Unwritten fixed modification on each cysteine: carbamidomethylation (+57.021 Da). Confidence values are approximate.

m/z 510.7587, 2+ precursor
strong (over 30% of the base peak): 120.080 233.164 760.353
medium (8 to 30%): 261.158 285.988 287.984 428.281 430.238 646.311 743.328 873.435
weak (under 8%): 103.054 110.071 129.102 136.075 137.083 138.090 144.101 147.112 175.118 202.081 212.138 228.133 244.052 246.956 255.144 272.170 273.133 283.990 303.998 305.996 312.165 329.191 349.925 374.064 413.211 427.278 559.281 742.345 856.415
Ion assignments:
- 120.080: Imm-F
- 175.118: y1
- 202.081: internal NS
- 228.133: internal LN
- 233.164: a2
- 255.144: y2-NH3
- 261.158: b2
- 272.170: y2
- 312.165: y3-NH3
- 329.191: y3
- 413.211: y4-NH3
- 430.238: y4
- 559.281: y5
- 646.311: y6
- 742.345: y7-H2O
- 743.328: y7-NH3
- 760.353: y7
- 856.415: y8-NH3
- 873.435: y8
Best match: FLNSETGPR
P(correct): 99%
Mods: none; Formula: C44H69N13O15; Monoisotopic mass: 1019.5036 Da; Error: -0.7 ppm; Matched intensity: 78%; Cleavages seen: 8 of 8; Observed mass: 1019.503 Da

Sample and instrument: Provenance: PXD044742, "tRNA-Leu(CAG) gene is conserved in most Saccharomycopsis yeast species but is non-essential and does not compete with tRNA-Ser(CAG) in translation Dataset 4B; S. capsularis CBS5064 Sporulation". Organism: Saccharomycopsis capsularis. Protease: trypsin. Mass spectrometer: Q Exactive. Charge deconvolution was applied to those fragments whose charge was readable.